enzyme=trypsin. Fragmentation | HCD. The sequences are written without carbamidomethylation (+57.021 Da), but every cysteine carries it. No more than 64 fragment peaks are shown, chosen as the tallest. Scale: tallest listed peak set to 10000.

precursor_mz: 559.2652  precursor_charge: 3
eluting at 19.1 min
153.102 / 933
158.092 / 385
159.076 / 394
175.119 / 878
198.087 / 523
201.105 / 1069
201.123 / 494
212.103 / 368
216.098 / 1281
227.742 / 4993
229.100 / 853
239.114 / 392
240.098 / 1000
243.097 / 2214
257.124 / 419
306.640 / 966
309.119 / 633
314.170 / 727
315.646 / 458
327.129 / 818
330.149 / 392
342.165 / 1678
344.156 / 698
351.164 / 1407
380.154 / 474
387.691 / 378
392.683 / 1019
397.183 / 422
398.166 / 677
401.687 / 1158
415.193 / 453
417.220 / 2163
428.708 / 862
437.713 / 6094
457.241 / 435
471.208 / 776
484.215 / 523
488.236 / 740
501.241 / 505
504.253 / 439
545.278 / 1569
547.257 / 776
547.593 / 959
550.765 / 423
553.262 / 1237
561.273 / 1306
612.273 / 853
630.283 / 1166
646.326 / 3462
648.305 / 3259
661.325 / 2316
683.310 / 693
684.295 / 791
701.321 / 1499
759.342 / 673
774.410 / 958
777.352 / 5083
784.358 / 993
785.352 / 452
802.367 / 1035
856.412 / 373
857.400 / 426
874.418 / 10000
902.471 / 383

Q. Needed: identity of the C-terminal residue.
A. Arginine, i.e. R.

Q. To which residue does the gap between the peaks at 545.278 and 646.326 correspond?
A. The residue mass of threonine (T) is 101.048, which matches the gap of 101.048.

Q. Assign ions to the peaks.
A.
- 158.092: y_1-NH3
- 159.076: int. SA
- 175.119: y_1
- 198.087: int. QS-H2O
- 201.105: int. PM-CO
- 216.098: int. QS
- 229.100: int. PM
- 239.114: b_2-H2O
- 240.098: b_2-NH3
- 257.124: b_2
- 327.129: b_3-NH3
- 330.149: int. TPM
- 344.156: b_3
- 397.183: b_4-H2O
- 398.166: b_4-NH3
- 415.193: b_4
- 417.220: y_4
- 428.708: y_8-H2O++
- 437.713: y_8++
- 484.215: b_5-H2O
- 488.236: y_9++
- 545.278: y_5
- 553.262: prec-H2O+++
- 612.273: b_6-H2O
- 630.283: b_6
- 646.326: y_6
- 683.310: b_7-H2O
- 684.295: b_7-NH3
- 701.321: b_7
- 784.358: b_8-H2O
- 802.367: b_8
- 856.412: y_8-H2O
- 857.400: y_8-NH3
- 874.418: y_8

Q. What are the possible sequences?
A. QQSASQATPMTQGQGR - 0.99

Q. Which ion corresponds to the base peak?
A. It is y_8 at m/z 874.418: the last 8 residues (PMTQGQGR), charge 1+.